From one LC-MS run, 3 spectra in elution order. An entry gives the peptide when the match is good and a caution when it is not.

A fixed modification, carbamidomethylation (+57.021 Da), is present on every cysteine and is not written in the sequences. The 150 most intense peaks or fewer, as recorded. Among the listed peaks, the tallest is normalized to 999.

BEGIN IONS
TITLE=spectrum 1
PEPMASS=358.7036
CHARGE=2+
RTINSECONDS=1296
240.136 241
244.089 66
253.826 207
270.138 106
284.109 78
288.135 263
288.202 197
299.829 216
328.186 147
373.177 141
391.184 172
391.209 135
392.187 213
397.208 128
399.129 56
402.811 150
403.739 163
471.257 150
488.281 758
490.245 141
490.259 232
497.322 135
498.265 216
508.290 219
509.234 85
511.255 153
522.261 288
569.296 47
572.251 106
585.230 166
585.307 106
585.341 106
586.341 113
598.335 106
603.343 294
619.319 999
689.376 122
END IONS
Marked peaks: no ion series assigned
Best match: no peptide assigned

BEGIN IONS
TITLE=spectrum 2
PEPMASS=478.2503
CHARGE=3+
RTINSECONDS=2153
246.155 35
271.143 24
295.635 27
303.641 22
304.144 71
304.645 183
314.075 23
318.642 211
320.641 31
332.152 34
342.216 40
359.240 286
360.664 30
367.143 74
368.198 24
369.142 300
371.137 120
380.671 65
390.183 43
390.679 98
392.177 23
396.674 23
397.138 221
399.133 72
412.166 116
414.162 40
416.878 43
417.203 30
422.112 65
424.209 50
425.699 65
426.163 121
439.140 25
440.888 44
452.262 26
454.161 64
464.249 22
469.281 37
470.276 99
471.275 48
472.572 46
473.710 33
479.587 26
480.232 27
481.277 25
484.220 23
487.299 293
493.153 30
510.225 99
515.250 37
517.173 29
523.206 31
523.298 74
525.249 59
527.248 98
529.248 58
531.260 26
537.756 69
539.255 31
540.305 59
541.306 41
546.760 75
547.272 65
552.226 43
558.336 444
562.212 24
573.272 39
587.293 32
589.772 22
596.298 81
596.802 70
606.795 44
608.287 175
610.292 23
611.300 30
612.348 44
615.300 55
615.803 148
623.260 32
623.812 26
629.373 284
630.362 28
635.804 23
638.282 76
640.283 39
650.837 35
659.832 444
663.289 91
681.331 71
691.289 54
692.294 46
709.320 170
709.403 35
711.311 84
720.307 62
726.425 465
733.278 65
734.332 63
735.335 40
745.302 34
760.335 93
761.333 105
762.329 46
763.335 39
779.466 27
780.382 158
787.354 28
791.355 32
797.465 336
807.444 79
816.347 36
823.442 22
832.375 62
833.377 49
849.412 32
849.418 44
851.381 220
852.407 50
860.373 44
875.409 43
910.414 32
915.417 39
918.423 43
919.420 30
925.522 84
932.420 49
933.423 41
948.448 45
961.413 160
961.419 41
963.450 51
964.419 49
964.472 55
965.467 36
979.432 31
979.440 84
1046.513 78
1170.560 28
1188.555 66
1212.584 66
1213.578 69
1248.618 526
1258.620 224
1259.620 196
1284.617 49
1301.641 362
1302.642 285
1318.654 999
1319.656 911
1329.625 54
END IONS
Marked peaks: no ion series assigned
Best match: not identified

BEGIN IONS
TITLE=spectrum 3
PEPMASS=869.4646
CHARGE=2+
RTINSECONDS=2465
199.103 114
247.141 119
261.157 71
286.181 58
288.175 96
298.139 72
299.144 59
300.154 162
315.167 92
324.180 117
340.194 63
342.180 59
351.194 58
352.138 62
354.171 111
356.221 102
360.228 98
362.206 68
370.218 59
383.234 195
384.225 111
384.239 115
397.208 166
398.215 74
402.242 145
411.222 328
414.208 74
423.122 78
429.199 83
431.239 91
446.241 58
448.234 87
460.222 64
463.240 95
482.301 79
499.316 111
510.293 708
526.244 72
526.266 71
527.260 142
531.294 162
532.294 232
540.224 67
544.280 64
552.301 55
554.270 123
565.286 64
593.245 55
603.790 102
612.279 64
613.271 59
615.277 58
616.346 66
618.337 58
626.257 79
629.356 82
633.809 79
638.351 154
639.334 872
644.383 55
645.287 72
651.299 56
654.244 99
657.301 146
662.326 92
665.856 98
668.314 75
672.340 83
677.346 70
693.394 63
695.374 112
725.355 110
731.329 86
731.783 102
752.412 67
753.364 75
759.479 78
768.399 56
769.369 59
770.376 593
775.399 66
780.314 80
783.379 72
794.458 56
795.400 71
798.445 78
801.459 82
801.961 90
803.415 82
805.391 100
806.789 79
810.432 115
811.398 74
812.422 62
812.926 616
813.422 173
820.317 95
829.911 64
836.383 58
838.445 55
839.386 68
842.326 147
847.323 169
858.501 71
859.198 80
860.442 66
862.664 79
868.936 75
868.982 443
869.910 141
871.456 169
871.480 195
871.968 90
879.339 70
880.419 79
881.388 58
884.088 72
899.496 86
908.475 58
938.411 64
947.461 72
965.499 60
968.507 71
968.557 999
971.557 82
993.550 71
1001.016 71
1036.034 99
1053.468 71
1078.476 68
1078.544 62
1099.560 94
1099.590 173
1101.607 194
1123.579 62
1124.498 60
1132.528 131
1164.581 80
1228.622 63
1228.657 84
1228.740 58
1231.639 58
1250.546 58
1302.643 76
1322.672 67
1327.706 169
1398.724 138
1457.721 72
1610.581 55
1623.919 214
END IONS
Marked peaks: no ion series assigned
Best match: no reliable match
A peptide near this m/z would explain some peaks: IPEAVQMPNLIEVQR (2+), giving 411.22 b4 | 510.29 b5 | 638.35 b6 | 968.56 y8 | 1099.59 y9

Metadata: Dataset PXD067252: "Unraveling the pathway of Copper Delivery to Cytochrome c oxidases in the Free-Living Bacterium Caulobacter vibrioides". The specimen is from Caulobacter vibrioides NA1000. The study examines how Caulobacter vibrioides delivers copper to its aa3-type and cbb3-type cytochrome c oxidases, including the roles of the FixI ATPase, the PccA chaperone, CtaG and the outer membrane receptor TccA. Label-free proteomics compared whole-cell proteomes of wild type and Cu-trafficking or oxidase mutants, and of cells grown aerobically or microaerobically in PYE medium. For digestion, trypsin was used. Measured on timsTOF Pro.